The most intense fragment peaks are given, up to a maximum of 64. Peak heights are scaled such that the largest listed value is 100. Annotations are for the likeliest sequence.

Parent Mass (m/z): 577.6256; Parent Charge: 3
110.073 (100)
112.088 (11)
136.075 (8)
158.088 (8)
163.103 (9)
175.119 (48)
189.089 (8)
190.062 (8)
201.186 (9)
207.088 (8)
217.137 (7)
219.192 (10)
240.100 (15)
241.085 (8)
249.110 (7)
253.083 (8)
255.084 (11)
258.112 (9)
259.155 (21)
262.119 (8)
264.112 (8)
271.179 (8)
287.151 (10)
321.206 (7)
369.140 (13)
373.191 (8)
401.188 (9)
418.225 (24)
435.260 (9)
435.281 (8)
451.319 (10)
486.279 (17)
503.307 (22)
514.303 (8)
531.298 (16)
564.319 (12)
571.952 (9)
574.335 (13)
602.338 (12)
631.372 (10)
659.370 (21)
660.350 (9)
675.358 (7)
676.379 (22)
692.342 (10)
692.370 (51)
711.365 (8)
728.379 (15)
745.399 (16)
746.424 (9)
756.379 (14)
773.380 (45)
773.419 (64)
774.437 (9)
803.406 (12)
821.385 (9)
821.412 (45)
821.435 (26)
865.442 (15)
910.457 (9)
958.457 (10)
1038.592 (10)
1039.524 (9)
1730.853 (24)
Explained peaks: 175.119 is y1 +R, 564.319 is y4 +EFL, 692.370 is y5 +Q, 821.412 is y6 +E, 958.457 is y7 +H, 418.225 is b3 +RFN, 531.298 is b4 +L, 602.338 is b5 +A, 659.370 is b6 +G, 773.419 is b7 +N, 910.457 is b8 +H, 1039.524 is b9 +E, 271.179 is y2-NH3, 675.358 is y5-NH3, 803.406 is y6-H2O, 287.151 is b2-NH3, 401.188 is b3-NH3, 756.379 is b7-NH3, 503.307 is a4, 571.952 is precursor-NH3 3+, 262.119 is internal FN, 110.073 is imm. H, 112.088 is imm. R-NH3
Candidate: RFNLAGNHEQEFLR - firm
Mods: none
Molecular formula: C76H115N25O22
Theoretical neutral mass: 1729.8649 Da
Explained intensity: 52%
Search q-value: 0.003
Neutral mass: 1729.855 Da
Order not fixed by the main ion series: R1-N3, E11-L13

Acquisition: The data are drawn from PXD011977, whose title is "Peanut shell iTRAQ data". Material from Arachis hypogaea was analysed. The sample was digested using trypsin. Mass spectrometer: TripleTOF 5600.